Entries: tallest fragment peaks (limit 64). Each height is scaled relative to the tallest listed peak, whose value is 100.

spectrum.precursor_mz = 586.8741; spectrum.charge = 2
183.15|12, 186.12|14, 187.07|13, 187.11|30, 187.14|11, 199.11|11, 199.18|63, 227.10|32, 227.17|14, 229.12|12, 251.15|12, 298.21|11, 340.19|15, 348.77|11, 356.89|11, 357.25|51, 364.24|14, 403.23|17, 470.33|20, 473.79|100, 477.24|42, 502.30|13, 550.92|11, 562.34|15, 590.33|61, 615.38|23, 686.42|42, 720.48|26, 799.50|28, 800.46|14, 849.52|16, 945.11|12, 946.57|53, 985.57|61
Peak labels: {"y3 +PLK": 357.25, "y4 +I": 470.33, "y6 +IH": 720.48, "y7 +E": 849.52, "y8 +P": 946.57, "y8++": 473.79, "b2 +IL": 227.17, "a2": 199.18, "internal-LPE": 340.19, "internal-IHI": 364.24, "internal-PEIH": 477.24, "internal-PEIHI": 590.33}
Suggested sequence: ILPEIHIPLK
P(correct): 0.98
Formula: C57H97N13O13
Monoisotopic mass: 1171.7329 Da
Error: +0.7 ppm
Explained intensity: 53%
Bonds covered: 5 of 9
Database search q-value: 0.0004
Organism: Chlorobaculum tepidum
Order not shown by the fragments: I5-H6, P8-K10

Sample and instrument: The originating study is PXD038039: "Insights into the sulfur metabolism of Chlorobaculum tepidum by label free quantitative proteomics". The origin of the sample is Chlorobaculum tepidum TLS. Sample details: material: whole cell lysate; time: 40 hours post incubation. The enzyme used for digestion was trypsin. MS/MS fragmentation: HCD.